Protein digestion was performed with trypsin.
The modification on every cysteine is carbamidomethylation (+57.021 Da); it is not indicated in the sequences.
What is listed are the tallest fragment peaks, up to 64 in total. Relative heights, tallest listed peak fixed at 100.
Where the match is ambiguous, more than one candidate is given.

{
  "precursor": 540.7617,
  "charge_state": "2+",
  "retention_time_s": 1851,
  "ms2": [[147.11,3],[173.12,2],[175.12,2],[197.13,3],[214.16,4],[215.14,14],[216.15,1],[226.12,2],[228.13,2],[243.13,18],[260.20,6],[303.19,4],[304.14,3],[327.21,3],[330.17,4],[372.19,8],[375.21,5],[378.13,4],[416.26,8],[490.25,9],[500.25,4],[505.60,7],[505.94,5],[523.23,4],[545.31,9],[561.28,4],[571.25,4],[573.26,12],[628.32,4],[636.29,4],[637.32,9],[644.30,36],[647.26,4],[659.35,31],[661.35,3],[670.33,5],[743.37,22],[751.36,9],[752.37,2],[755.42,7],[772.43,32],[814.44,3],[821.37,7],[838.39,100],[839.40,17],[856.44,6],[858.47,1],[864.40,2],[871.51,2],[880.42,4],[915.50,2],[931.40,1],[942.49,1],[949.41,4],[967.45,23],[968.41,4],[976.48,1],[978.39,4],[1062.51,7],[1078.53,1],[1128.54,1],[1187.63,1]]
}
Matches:
* LESNFDDIK: confident
PTMs: none
Molecular formula: C47H73N11O18
Calculated monoisotopic mass: 1079.5135 Da
Error: -4.3 ppm
Backbone bonds with an ion: 7 of 8
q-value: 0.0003
Observed mass: 1079.509 Da
Ions assigned: 147.11 y1; 215.14 a2; 216.15 a2 iso1; 243.13 b2; 260.20 y2; 330.17 b3; 378.13 int(FDD); 490.25 y4; 573.26 b5-H2O; 637.32 y5; 751.36 y6; 752.37 y6 iso1; 821.37 y7-NH3; 838.39 y7; 839.40 y7 iso1; 949.41 y8-H2O; 967.45 y8